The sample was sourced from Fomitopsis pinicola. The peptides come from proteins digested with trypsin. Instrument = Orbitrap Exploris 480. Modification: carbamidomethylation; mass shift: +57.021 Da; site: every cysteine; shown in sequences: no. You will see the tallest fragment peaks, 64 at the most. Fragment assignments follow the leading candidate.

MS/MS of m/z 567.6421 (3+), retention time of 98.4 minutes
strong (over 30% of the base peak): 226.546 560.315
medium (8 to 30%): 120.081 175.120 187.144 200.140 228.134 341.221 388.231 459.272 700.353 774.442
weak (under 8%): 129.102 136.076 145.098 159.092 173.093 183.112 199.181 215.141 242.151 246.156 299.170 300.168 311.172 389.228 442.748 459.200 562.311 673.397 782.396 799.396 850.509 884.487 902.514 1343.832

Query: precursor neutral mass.
(m/z − 1.00728) × 3 = 1699.904 Da.

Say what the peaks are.
* 560.315 = y6
* 200.140 = a2
* 774.442 = y8
* 459.272 = y5
* 228.134 = b2
* 388.231 = y4
* 700.353 = b6
* 187.144 = TI-CO internal
* 175.120 = y1
* 341.221 = b3
* 902.514 = y9
* 673.397 = y7
* 782.396 = b7-NH3
* 884.487 = y9-H2O
* 242.151 = LQ internal
* 173.093 = TA internal
* 459.200 = QCAV internal
* 246.156 = y2
* 442.748 = y9-H2O^2
* 300.168 = y3-NH3
* 215.141 = TI internal
* 299.170 = AVQ internal
* 145.098 = TA-CO internal

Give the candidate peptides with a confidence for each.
{"NLLQCAVQTITAAAAR": "confident, 99%"}

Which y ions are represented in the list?
y1, y2, y4, y5, y6, y7, y8 and y9.